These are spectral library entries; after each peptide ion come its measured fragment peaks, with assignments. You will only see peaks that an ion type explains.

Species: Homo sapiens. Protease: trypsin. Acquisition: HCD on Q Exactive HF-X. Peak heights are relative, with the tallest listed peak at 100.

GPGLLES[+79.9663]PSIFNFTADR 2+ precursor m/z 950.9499
(201.125, 3) [internal-SI]
(212.104, 36) [b3+]
(215.140, 7) [internal-LE-CO]
(243.135, 10) [internal-LE]
(268.166, 8) [internal-PGL]
(290.148, 6) [y2+]
(297.193, 63) [a4+]
(325.187, 33) [b4+]
(361.185, 10) [y3+]
(410.277, 41) [a5+]
(420.265, 5) [b5-H2O+]
(438.272, 23) [b5+]
(445.243, 4) [internal-PSIF]
(462.232, 14) [y4+]
(510.294, 4) [internal-PGLLE]
(549.305, 4) [b6-H2O+]
(567.313, 6) [b6+]
(609.308, 11) [y5+]
(618.808, 17) [y11-H3PO4++]
(636.335, 13) [b7-H3PO4+]
(723.348, 14) [y6+]
(739.871, 5) [y13-H3PO4++]
(870.413, 41) [y7+]
(873.445, 8) [y16-H3PO4++]
(901.963, 33) [precursor-H3PO4++]
(983.492, 13) [y8+]
(1070.536, 14) [y9+]
(1149.570, 5) [y10-H2O+]
(1150.558, 4) [y10-NH3+]
(1167.582, 100) [y10+]
(1236.613, 36) [y11-H3PO4+]
(1316.581, 5) [y11-H2O+]
(1334.575, 8) [y11+]
(1365.647, 79) [y12-H3PO4+]
(1445.617, 8) [y12-H2O+]
(1463.626, 5) [y12+]
(1478.731, 38) [y13-H3PO4+]
(1576.713, 10) [y13+]
(1648.838, 5) [y15-H3PO4+]
Conf.: 99%

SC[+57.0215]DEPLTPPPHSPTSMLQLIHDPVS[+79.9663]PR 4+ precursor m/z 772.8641
(220.076, 22) [a2+]
(248.071, 78) [b2+]
(272.172, 100) [y2+]
(294.181, 16) [internal-PLT-H2O]
(312.192, 47) [internal-PLT]
(342.131, 13) [internal-DEP]
(345.088, 6) [b3-H2O+]
(363.098, 77) [b3+]
(395.203, 11) [y7-H3PO4++]
(405.108, 12) [internal-C[+57.0215]DE]
(429.227, 9) [internal-PPPH]
(444.193, 8) [y7++]
(455.214, 7) [internal-DEPL]
(464.146, 16) [a4+]
(474.133, 10) [b4-H2O+]
(492.141, 34) [b4+]
(516.259, 7) [internal-PPPHS]
(537.316, 56) [y5-H3PO4+]
(557.279, 6) [y9++]
(635.295, 33) [y5+]
(652.344, 13) [y6-H3PO4+]
(702.280, 7) [b6+]
(750.326, 8) [y6+]
(762.707, 39) [y20+++]
(789.402, 25) [y7-H3PO4+]
(803.330, 12) [b7+]
(836.946, 13) [y15-H3PO4++]
(866.438, 8) [y23+++]
(880.460, 7) [y16-H3PO4++]
(880.965, 8) [y16-H3PO4++ iso1]
(887.380, 14) [y7+]
(902.496, 12) [y8-H3PO4+]
(997.523, 14) [y18-H3PO4++]
(1015.559, 7) [y9-H3PO4+]
(1046.051, 22) [y19-H3PO4++]
(1094.574, 37) [y20-H3PO4++]
(1095.066, 55) [y20-H3PO4++ iso1]
(1095.552, 33) [y9-H2O+]
(1143.572, 18) [y20++]
(1554.773, 10) [y13-H2O+]
Conf.: 99%

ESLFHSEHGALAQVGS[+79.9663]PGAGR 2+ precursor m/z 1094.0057
(232.141, 4) [y2+]
(457.252, 47) [y5+]
(583.298, 8) [y7-H3PO4+]
(586.303, 4) [a5+]
(596.288, 4) [b5-H2O+]
(614.296, 8) [b5+]
(701.328, 5) [b6+]
(806.903, 6) [y17-H3PO4++]
(810.414, 5) [y9-H3PO4+]
(812.365, 8) [b7-H2O+]
(855.883, 4) [y17++]
(880.437, 7) [y18-H3PO4++]
(881.466, 5) [y10-H3PO4+]
(949.408, 4) [b8-H2O+]
(967.438, 8) [b8+]
(969.423, 3) [b19-H2O++]
(979.439, 4) [y10+]
(994.536, 5) [y11-H3PO4+]
(1045.016, 100) [precursor-H3PO4++]
(1084.989, 14) [precursor-H2O++]
(1190.565, 4) [b11-H2O+]
(1279.610, 5) [b12+]
(1388.714, 5) [y15-H3PO4+]
(1389.726, 6) [y15-H3PO4+ iso1]
(1407.680, 4) [b13+]
(1475.721, 11) [y16-H3PO4+]
(1506.742, 4) [b14+]
(1632.768, 18) [b16-H3PO4+]
Conf.: 99%

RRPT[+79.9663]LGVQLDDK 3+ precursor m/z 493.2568
(228.134, 4) [internal-VQ]
(244.129, 9) [y2-H2O+]
(245.114, 12) [y2-NH3+]
(247.154, 36) [b4-H3PO4++]
(254.162, 14) [internal-RP]
(262.140, 92) [y2+]
(285.156, 5) [internal-GVQ]
(296.142, 5) [b4++]
(296.182, 4) [b2-NH3+]
(303.696, 13) [b5-H3PO4++]
(313.210, 9) [b2+]
(332.208, 9) [b6-H3PO4++]
(344.144, 4) [internal-LDD]
(357.177, 5) [internal-QLD]
(377.167, 11) [y3+]
(379.196, 6) [y7-NH3++]
(381.192, 11) [b6++]
(381.741, 6) [b7-H3PO4++]
(398.242, 3) [internal-LGVQ]
(430.730, 13) [b7++]
(445.772, 27) [b8-H3PO4++]
(460.597, 73) [precursor-H3PO4+++]
(490.252, 8) [y4+]
(502.311, 8) [b9-H3PO4++]
(559.827, 100) [b10-H3PO4++]
(600.303, 5) [y5-H2O+]
(601.286, 6) [y5-NH3+]
(608.819, 21) [b10++]
(617.339, 36) [b11-H3PO4++]
(666.327, 6) [b11++]
(757.383, 7) [y7-NH3+]
(774.406, 12) [y7+]
(860.450, 4) [b7+]
(887.480, 5) [y8+]
Conf.: 99%

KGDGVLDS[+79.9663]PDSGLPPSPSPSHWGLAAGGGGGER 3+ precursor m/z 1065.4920
(258.147, 3) [internal-SGL]
(282.144, 5) [internal-PPS]
(283.143, 3) [b3-H2O+]
(301.151, 8) [b3+]
(457.240, 4) [b5+]
(570.327, 5) [b6+]
(589.275, 6) [y7+]
(660.314, 7) [y8+]
(667.344, 3) [b7-H2O+]
(685.356, 12) [b7+]
(704.843, 8) [y15++]
(731.343, 9) [y9+]
(754.375, 15) [b8-H3PO4+]
(796.884, 14) [y17++]
(840.399, 4) [y18++]
(888.924, 6) [y19++]
(901.452, 17) [y11+]
(928.442, 4) [y20-H2O++]
(937.454, 100) [y20++]
(966.461, 4) [b10-H3PO4+]
(1032.832, 38) [precursor-H3PO4+++]
(1053.501, 3) [b11-H3PO4+]
(1054.466, 3) [b21++]
(1057.505, 3) [y23-NH3++]
(1059.495, 7) [precursor-H2O+++]
(1087.533, 12) [y12+]
(1098.538, 8) [b22-H3PO4++]
(1172.071, 11) [y25++]
(1206.574, 9) [y13-H2O+]
(1207.559, 5) [y13-NH3+]
(1208.505, 4) [b12+]
(1223.602, 23) [b13-H3PO4+]
(1254.594, 5) [b26-H3PO4++]
(1264.103, 4) [y27-H3PO4++]
(1294.595, 5) [y14-NH3+]
(1304.567, 6) [y27-NH3++]
(1321.573, 26) [b13+]
(1408.671, 8) [y15+]
(1592.752, 8) [y17+]
(1679.790, 5) [y18+]
(1776.831, 6) [y19+]
(1873.884, 6) [y20+]
Conf.: 98%